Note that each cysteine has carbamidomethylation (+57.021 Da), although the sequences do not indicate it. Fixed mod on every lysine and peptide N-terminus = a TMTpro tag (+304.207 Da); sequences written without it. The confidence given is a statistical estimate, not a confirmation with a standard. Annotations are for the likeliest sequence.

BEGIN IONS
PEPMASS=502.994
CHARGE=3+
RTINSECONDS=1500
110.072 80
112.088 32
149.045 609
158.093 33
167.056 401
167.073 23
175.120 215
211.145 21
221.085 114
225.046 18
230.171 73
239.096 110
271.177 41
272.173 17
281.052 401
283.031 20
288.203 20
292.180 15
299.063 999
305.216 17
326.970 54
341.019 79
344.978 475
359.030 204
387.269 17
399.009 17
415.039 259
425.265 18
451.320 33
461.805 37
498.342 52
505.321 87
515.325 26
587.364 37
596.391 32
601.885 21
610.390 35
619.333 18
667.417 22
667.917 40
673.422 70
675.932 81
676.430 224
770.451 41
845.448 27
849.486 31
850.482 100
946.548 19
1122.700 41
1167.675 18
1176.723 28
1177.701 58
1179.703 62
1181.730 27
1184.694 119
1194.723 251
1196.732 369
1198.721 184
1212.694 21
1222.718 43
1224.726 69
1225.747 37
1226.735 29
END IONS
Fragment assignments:
175.120 y1
505.321 b4^2+
498.342 y4
770.451 y7
271.177 y2-NH3
461.805 b3^2+
610.390 b6^2+
158.093 y1-NH3
112.088 R-NH3 immonium
601.885 b6-NH3^2+
288.203 y2
305.216 intact tag
Proposed sequence: KGQSPLLR
P(correct): 90%
Next best: nothing close
PTMs: only the fixed ones | Calculated mass: 1505.9539 Da | Intensity explained: 9% | Cleavages seen: 5 of 7 | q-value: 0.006 | From protein: Unconventional myosin-XVIIIa (Myo18a, Q9JMH9) | Protein's organism: Mus musculus | Stretches of unproven order: G2-Q3, P5-L6

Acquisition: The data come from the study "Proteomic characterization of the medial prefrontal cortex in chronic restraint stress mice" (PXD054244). Biological source: Mus musculus. The digest was prepared with trypsin. Which instrument? Orbitrap Fusion Lumos.